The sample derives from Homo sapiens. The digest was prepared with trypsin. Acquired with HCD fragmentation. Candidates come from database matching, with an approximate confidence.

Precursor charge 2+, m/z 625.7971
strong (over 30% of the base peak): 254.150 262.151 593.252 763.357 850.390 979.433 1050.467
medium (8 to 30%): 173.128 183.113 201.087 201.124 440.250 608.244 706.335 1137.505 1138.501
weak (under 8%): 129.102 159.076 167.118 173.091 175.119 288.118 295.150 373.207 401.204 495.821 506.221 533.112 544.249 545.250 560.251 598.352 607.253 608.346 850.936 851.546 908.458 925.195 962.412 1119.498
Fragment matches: 175.119 y1, 262.151 y2, 506.221 y4, 593.252 y5, 706.335 y6, 763.357 y7, 850.390 y8, 979.433 y9, 1050.467 y10, 1137.505 y11, 201.124 b2, 401.204 b4, 545.250 b6, 962.412 y9-NH3, 1119.498 y11-H2O, 560.251 y11-H2O++, 183.113 b2-H2O, 254.150 b3-H2O, 173.128 a2, 373.207 a4, 159.076 internal SA, 173.091 internal AE-CO, 201.087 internal AE, 288.118 internal SAE, 1138.501 y11 iso1
Peptide call: LSAESGLSEDSR - 0.99
Mass error: +0.8 ppm | Share of listed intensity explained: 86% | Source protein: Protein scribble homolog (SCRIB, Q14160) | Location: 514-525 | Neutral mass: 1249.580 Da | Order taken from the database: E9-D10